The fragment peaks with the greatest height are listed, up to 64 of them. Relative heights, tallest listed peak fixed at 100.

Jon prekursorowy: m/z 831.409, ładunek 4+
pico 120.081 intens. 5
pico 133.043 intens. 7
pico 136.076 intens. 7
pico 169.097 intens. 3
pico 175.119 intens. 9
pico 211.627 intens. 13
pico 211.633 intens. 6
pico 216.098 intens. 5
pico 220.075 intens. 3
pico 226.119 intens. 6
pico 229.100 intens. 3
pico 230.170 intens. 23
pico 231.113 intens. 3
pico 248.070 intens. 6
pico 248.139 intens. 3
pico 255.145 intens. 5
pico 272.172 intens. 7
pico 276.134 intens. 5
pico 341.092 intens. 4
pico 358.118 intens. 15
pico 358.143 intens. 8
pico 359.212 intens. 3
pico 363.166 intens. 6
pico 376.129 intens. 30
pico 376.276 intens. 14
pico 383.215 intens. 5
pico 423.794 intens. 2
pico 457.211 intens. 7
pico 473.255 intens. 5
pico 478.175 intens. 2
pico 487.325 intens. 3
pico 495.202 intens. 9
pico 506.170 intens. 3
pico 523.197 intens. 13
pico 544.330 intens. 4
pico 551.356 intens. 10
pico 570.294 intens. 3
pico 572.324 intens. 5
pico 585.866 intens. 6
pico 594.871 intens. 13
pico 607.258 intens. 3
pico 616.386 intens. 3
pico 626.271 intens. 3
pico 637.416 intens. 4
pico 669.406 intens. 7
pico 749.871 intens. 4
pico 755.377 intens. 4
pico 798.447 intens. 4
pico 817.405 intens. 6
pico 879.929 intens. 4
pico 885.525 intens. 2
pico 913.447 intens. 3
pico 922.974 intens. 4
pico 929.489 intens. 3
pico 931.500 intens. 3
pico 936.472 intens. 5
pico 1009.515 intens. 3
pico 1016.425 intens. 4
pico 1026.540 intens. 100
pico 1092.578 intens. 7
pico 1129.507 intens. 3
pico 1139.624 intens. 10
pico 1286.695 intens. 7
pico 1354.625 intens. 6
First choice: [TMT6plex]-ENVPEDSRPSTGYPLPPQIFNEC[Carbamidomethyl]QYR - strong
Modified residues: a TMT 6/10/11-plex tag on the N-terminus and carbamidomethylation on C23; Monoisotopic mass: 3321.5927 Da; Cleavages seen: 12 of 25; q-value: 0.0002; Source protein: Adapter Sh3bgrl (Sh3bgrl, Q9JJU8); Taxon: Mus musculus; Precursor neutral mass: 3321.607 Da; Residues the ladder does not order: P4-D6, S7-G12, Y13-P14, P17-Q18, F20-E22, C23-Y25
What each peak is: F immonium (120.081), C(cam) immonium (133.043), Y immonium (136.076), y1 (175.119), whole tag (230.170), b1 (359.212), b2 (473.255), a3 (544.330), b3 (572.324), y4 (626.271), b12++ (749.871), b14++ (879.929), b6 (913.447), b15++ (936.472), y7 (1016.425), y8 (1129.507), y10 (1354.625)

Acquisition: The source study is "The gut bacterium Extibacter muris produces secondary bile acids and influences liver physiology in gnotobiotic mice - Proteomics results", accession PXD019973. Organism of origin: Mus musculus. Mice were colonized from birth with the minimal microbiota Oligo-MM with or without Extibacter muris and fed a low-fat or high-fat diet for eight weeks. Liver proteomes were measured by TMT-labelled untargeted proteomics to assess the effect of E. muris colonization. Proteins were proteolysed with trypsin. Data were collected on Q Exactive HF.